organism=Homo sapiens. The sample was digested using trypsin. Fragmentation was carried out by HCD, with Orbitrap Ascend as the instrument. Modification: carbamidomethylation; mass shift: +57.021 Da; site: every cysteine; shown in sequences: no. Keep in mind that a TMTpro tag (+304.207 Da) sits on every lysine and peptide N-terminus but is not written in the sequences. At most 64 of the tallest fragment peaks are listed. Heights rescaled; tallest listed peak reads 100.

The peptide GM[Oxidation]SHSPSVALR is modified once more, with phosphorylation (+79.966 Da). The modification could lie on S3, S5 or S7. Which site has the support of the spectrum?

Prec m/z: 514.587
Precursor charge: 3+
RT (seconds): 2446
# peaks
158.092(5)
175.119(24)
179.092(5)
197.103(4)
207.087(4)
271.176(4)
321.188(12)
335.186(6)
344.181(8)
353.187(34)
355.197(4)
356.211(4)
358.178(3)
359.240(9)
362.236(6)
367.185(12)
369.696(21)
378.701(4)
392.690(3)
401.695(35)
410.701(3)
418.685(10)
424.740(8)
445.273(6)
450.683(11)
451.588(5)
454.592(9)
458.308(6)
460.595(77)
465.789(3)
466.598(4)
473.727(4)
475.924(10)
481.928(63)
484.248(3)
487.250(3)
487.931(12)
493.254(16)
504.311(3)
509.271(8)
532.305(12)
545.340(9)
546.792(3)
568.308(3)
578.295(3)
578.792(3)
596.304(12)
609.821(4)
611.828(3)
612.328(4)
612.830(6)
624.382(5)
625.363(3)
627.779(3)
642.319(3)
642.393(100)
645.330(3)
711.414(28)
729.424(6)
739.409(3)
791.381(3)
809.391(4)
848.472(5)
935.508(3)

Site = S5; peptide = GM[Oxidation]SHS[Phospho]PSVALR. S5 fits b4^2 at 367.185, b3 at 596.304 and y7 at 809.391; the alternative, S3, fails to. Putting the modification on S5 matches b5^2 at 450.683, y5 at 545.340 and y6 at 642.393; putting it on S7 does not.

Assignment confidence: 0.99
Fragment ions:
158.092  y1-NH3
175.119  y1
271.176  y2-NH3
355.197  internal PSVA
356.211  y7-H3PO4^2
358.178  b4-H2O^2
359.240  y3
362.236  b1
367.185  b4^2
401.695  b5-H3PO4^2
424.740  y8-H3PO4^2
445.273  b2-CH4SO
450.683  b5^2
458.308  y4
473.727  y8^2
481.928  precursor-H3PO4^3
493.254  precursor-CH4SO^3
509.271  b2
532.305  b3-CH4SO
545.340  y5
568.308  a3
578.295  b3-H2O
578.792  b9-H3PO4^2
596.304  b3
624.382  y6-H2O
625.363  y6-NH3
627.779  b9^2
642.393  y6
711.414  y7-H3PO4
791.381  y7-H2O
809.391  y7
848.472  y8-H3PO4
935.508  y9-H3PO4